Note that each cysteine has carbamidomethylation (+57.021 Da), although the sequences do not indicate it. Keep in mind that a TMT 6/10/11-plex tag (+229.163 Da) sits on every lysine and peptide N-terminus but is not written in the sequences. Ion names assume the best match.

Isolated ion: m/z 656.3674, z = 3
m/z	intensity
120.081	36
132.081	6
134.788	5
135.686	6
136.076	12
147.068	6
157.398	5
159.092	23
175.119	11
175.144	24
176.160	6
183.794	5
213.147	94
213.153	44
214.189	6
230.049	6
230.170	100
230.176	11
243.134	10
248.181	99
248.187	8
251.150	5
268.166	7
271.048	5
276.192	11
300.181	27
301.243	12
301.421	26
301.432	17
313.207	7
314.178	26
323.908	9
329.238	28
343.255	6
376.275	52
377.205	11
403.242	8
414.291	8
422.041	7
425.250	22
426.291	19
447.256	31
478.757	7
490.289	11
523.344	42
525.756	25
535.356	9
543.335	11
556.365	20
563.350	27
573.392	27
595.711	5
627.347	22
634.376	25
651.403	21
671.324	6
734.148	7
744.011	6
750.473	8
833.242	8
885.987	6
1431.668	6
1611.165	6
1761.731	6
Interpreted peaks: 376.275 is y1, 523.344 is y2, 651.403 is y3, 750.473 is y4, 377.205 is b1, 490.289 is b2, 627.347 is b3, 314.178 is b3++, 478.757 is b6++, 634.376 is y3-NH3, 426.291 is b2-CH4SO, 563.350 is b3-CH4SO, 120.081 is F immonium, 230.170 is whole tag
Possible sequences:
1. M(+15.99)IHLESNFVQFK, 0.99
Modifications: oxidation on M1
Molecular formula: C85[13C]8H145N19[15N]2O23S
Theoretical neutral mass: 1966.0752 Da
Mass error: +2.6 ppm
Organism: Mus musculus

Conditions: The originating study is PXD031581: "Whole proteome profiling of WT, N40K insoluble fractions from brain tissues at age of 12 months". The sample analysed here came from Mus musculus. Experimental condition: run type: fraction series; material: hippocampus; time: 12 months of age; extract: RIPA-insoluble fraction (8 M urea, 2% SDS); tmt mix: wild type and N40K transgenic; fraction: 30. The digestion used trypsin. Data were collected with HCD fragmentation on Q Exactive HF.